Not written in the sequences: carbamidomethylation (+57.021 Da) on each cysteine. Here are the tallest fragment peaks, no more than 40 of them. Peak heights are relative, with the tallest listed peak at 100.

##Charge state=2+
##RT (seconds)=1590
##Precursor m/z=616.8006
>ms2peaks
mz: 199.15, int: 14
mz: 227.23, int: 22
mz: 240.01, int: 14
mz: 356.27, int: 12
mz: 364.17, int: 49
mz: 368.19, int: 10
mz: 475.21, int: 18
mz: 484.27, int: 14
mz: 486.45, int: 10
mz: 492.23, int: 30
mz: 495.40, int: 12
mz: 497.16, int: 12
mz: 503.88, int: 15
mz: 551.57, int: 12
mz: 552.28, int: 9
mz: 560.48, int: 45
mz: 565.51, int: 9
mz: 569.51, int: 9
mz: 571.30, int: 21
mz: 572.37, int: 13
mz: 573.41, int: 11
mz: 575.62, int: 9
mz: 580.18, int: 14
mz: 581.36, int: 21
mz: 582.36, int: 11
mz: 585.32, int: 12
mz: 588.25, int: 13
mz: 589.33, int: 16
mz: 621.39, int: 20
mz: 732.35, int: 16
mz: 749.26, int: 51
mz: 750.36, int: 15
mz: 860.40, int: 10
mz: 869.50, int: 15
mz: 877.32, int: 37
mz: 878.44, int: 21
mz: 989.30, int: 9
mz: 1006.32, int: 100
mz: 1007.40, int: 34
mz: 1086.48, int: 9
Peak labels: y(3) +GCK 364.17, y(4) +Q 492.23, y(5) +E 621.39, y(6) +Q 749.26, y(7) +Q 877.32, y(8) +E 1006.32, y(8)^2 503.88, y(9)^2 +L 560.48, b(2) +IL 227.23, b(3) +E 356.27, b(4) +Q 484.27, b(7) +QEQ 869.50, b(9) +GC 1086.48, y(4)-NH3 475.21, y(6)-NH3 732.35, y(7)-NH3 860.40, a(2) 199.15, y(6) isotope 750.36, y(7) isotope 878.44, y(8) isotope 1007.40
Best match: ILEQQEQGCK
Estimated probability: 99%
Modifications: only the fixed ones
Formula: C50H85N15O19S
Calculated mass: 1231.5867 Da
Share of listed intensity explained: 69%
Bond coverage: 8 of 9
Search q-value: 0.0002
Precursor neutral mass: 1231.587 Da

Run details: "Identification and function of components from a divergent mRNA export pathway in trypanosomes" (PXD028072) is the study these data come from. Organism(s): Trypanosoma cruzi Dm28c. The sample: strain: Dm28c; genotype: wild type. The protease used was trypsin. Mass spectrometer: LTQ Orbitrap XL ETD. The fragment scans are low resolution (about ±0.5 m/z).